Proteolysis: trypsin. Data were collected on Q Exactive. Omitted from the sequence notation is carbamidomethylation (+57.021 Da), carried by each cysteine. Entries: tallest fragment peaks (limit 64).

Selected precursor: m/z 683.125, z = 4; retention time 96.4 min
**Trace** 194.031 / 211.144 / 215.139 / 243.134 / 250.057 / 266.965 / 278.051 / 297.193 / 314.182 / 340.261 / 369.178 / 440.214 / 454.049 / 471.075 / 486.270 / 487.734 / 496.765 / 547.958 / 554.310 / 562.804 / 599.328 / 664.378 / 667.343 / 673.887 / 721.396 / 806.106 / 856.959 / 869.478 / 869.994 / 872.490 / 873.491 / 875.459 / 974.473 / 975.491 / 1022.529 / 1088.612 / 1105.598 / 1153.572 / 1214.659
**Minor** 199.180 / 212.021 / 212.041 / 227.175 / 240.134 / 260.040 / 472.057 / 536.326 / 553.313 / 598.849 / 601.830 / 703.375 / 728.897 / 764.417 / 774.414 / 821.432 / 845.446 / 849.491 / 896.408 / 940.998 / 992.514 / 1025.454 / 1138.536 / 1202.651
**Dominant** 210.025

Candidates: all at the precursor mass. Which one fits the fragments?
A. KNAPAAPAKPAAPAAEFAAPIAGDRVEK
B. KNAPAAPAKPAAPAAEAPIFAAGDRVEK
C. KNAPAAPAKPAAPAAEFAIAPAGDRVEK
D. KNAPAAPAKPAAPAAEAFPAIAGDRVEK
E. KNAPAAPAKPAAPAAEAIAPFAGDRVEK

B - KNAPAAPAKPAAPAAEAPIFAAGDRVEK. Matched b and y ions stand at 15 for A, 23 for B, 15 for C, 18 for D and 18 for E.

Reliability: 0.99
Fragment assignments:
- APA internal, 240.13
- PAK internal, 297.19
- b3, 314.18
- PAAE internal, 369.18
- PAAEA internal, 440.21
- b16 3+, 486.27
- y9 2+, 496.77
- y16 3+, 547.96
- b6, 553.31
- y11 2+, 601.83
- b15 2+, 664.38
- y6, 703.38
- b8, 721.40
- b16 2+, 728.90
- b17 2+, 764.42
- y7, 774.41
- y25 3+, 806.11
- y16 2+, 821.43
- y8, 845.45
- b9, 849.49
- y17 2+, 856.96
- b19 2+, 869.48
- y19 2+, 941.00
- y9-NH3, 975.49
- y9, 992.51
- b12, 1088.61
- y10, 1105.60
- y11, 1202.65